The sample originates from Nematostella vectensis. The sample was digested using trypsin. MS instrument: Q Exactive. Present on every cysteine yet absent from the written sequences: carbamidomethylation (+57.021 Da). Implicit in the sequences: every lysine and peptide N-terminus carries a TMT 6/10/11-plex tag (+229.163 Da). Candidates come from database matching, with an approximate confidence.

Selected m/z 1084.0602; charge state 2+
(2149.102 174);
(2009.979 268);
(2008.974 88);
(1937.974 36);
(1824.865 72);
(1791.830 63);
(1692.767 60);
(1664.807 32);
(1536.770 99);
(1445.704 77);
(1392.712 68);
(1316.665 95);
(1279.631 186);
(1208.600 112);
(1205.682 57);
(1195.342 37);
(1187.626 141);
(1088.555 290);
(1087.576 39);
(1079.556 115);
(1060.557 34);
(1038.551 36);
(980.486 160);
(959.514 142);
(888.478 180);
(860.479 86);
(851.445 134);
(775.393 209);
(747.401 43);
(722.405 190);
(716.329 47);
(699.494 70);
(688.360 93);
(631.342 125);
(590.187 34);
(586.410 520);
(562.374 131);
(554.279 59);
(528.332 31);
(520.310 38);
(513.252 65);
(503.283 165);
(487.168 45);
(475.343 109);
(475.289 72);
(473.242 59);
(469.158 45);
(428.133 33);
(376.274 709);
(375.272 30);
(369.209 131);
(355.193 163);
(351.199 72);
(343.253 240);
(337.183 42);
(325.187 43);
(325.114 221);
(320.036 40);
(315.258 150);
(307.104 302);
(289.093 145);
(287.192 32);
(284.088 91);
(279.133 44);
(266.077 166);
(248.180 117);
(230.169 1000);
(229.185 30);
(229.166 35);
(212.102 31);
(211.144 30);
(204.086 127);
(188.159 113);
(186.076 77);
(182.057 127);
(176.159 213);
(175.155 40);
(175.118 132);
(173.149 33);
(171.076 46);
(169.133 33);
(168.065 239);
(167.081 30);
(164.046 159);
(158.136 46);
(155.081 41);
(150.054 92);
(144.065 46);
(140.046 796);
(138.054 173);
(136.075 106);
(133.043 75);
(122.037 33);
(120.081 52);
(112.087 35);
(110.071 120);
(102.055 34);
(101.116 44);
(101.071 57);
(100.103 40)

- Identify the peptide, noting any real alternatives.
  LCQGSIAEVEECSVK [firm, 99%]

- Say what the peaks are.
  376.274 -> y1, 475.343 -> y2, 562.374 -> y3, 722.405 -> y4, 851.445 -> y5, 980.486 -> y6, 1079.556 -> y7, 1208.600 -> y8, 1279.631 -> y9, 1392.712 -> y10, 1536.770 -> y12, 1824.865 -> y14, 343.253 -> b1, 503.283 -> b2, 631.342 -> b3, 688.360 -> b4, 775.393 -> b5, 888.478 -> b6, 959.514 -> b7, 1088.555 -> b8, 1187.626 -> b9, 1316.665 -> b10, 1445.704 -> b11, 1692.767 -> b13, 1791.830 -> b14, 315.258 -> a1, 475.289 -> a2, 747.401 -> a5, 860.479 -> a6, 1060.557 -> a8, 101.071 -> imm. Q, 102.055 -> imm. E, 133.043 -> imm. C(cam), 230.169 -> whole tag

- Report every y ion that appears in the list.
  y1, y2, y3, y4, y5, y6, y7, y8, y9, y10, y12 and y14.

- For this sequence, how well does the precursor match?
  Using the theoretical m/z of 1084.0606, one obtains an error of -0.4 ppm.